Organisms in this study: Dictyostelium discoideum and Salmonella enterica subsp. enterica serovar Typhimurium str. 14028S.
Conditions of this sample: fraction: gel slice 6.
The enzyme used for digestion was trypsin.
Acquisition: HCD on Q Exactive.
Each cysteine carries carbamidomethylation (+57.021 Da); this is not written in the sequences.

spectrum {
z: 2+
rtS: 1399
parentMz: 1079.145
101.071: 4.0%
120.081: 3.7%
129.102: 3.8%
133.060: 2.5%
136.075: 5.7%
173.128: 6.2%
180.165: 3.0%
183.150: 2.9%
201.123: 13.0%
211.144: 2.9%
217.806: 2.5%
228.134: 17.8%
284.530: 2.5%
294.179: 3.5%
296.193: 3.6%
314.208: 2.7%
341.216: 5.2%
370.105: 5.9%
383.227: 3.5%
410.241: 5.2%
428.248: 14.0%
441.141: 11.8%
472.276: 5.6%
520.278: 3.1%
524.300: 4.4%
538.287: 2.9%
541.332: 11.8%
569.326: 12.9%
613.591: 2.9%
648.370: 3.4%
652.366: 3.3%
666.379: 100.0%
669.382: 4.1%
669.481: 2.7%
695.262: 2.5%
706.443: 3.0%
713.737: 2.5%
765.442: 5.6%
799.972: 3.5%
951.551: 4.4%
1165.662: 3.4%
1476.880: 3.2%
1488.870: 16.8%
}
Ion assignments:
* 101.071 = immonium Q
* 129.102 = y1-H2O+
* 173.128 = a2+
* 183.150 = int(PL-CO)
* 201.123 = b2+
* 211.144 = int(PL)
* 228.134 = int(LN)
* 294.179 = int(VPP)
* 296.193 = b3-H2O+
* 314.208 = b3+
* 341.216 = int(ILN)
* 383.227 = int(SVVP)
* 410.241 = b4-H2O+
* 428.248 = b4+
* 472.276 = y4+
* 520.278 = int(PPPVE)
* 524.300 = b5-NH3+
* 541.332 = b5+
* 569.326 = y5+
* 648.370 = y6-H2O+
* 652.366 = b6-NH3+
* 666.379 = y6+
* 669.382 = b6+
* 765.442 = y7+
* 799.972 = y15-H2O++
* 951.551 = y9+
* 1165.662 = y11+
Call: SILNIQPLITISVVPPPVEK
Estimated probability: 0.99
Mods: none | Molecular formula: C101H173N23O28 | Theoretical neutral mass: 2156.2820 Da | Cleavages seen: 11 of 19 | Protein: Endothelial monocyte-activating polypeptide II pro-EMAP II family protein (DDB_G0291926, Q54DX3) | Organism: Dictyostelium discoideum | Precursor neutral mass: 2156.275 Da | Order not shown by the fragments: S1-I2, P7-I9, T10-I11, S12-V13, P17-K20